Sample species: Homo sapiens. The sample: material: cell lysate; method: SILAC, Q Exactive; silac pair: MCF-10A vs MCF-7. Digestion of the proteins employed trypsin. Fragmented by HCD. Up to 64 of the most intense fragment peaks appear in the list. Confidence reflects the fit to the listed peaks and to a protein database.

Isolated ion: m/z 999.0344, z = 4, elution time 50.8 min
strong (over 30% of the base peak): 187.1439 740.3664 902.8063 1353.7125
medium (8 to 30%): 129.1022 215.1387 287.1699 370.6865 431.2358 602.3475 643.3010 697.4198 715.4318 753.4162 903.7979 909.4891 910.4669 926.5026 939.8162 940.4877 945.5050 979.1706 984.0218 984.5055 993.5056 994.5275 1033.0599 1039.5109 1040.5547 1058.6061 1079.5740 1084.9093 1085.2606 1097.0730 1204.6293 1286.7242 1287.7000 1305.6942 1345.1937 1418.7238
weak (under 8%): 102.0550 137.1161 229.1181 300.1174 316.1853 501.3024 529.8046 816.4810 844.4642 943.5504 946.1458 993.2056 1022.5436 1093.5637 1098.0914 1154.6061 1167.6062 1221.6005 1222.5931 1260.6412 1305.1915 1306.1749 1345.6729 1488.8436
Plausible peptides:
* TLTGKTITLEVEPSDTIENVKAKIQDKEGIPPDQQR as its M+1 isotope, fairly confident
Modified residues: none | Molecular formula: C172H291N47O61 | Calculated monoisotopic mass: 3991.1114 Da | Backbone bonds with an ion: 15 of 35 | Precursor neutral mass: 3992.108 Da (M+1 peak) | Order not shown by the fragments: T1-L2, G4-K5, L9-E10, V11-E12, S14-I17, E18-D26, G29-I30, P31-D33, Q34-R36
Ion assignments:
102.0550 → E immonium
187.1439 → a2
215.1387 → b2
229.1181 → internal EV
287.1699 → internal TGK
300.1174 → internal PSD
316.1853 → b3
370.6865 → y6^2+
431.2358 → y3
501.3024 → b5
529.8046 → b10^2+
602.3475 → b6
697.4198 → b7-18
715.4318 → b7
740.3664 → y6
816.4810 → b8
902.8063 → y24^3+
910.4669 → y8
994.5275 → parent-17^4+
1039.5109 → y9
1058.6061 → b10
1084.9093 → b30^3+
1097.0730 → y19^2+
1167.6062 → y10
1286.7242 → b12
1305.1915 → y23^2+
1305.6942 → y23^2+ M+1
1345.1937 → y24-17^2+
1353.7125 → y24^2+